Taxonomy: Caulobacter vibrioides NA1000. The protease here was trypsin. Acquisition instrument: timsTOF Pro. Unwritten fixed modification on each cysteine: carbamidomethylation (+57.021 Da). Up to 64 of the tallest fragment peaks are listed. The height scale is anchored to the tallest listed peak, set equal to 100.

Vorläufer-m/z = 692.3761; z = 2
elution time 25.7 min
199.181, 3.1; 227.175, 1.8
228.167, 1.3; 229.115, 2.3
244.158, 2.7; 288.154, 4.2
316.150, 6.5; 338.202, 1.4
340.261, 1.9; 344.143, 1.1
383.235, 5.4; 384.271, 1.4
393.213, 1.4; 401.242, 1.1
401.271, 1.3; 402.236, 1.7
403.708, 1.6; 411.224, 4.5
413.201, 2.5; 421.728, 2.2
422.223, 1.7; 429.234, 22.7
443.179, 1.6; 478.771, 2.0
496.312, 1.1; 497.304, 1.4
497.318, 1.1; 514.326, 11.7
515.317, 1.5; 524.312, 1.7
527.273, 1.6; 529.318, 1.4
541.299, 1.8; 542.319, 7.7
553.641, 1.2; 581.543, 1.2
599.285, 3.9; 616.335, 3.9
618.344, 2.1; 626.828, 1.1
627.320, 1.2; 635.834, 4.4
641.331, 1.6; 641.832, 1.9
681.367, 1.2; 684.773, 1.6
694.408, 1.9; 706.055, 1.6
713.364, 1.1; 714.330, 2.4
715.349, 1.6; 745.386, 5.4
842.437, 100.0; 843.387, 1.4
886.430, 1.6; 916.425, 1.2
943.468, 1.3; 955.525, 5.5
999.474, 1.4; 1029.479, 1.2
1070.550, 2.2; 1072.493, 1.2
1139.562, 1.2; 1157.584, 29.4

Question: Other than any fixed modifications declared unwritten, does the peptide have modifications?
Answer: No, none.

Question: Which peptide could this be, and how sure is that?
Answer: LLSDIPESERPK (confident, 99%)

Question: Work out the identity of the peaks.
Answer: y4 529.318 | y5 616.335 | y6 745.386 | y7 842.437 | y7 2+ 421.728 | y8 955.525 | y9 1070.550 | y10 1157.584 | y11 2+ 635.834 | b2 227.175 | b4 429.234 | b5 542.319 | y3-NH3 383.235 | y7-NH3 2+ 413.201 | y9-NH3 2+ 527.273 | y10-H2O 1139.562 | y11-H2O 2+ 626.828 | y11-NH3 2+ 627.320 | b4-H2O 411.224 | b5-H2O 524.312 | a2 199.181 | a4 401.242 | a5 514.326 | int LSD 316.150 | int PESE 443.179

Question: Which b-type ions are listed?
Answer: b2, b4 and b5.